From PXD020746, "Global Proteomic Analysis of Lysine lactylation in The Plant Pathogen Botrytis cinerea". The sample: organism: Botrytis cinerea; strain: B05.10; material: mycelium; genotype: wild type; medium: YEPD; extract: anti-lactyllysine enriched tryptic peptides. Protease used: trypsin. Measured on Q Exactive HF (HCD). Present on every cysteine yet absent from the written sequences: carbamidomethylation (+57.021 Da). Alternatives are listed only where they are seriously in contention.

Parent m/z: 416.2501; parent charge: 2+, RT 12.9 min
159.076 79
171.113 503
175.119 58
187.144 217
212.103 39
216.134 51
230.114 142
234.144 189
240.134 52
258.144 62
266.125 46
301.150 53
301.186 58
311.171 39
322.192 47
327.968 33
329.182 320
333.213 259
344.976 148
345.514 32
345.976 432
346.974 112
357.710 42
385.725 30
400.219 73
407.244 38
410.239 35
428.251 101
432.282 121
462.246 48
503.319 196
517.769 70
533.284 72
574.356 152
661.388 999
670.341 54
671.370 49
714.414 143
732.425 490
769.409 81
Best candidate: VASAAVVSK
Assignment confidence: 99%
PTMs: none
Calculated monoisotopic mass: 830.4862 Da
Intensity explained: 72%
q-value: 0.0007
Residues whose order the peaks leave open: S8-K9
Fragment assignments: 159.076 internal-AS; 171.113 b2; 212.103 internal-ASA-H2O; 216.134 y2-H2O; 230.114 internal-ASA; 234.144 y2; 240.134 b3-H2O; 258.144 b3; 301.150 internal-ASAA; 301.186 a4; 311.171 b4-H2O; 322.192 y7-H2O 2+; 329.182 b4; 333.213 y3; 357.710 y8-H2O 2+; 400.219 b5; 407.244 p-H2O 2+; 432.282 y4; 503.319 y5; 574.356 y6; 661.388 y7; 714.414 y8-H2O; 732.425 y8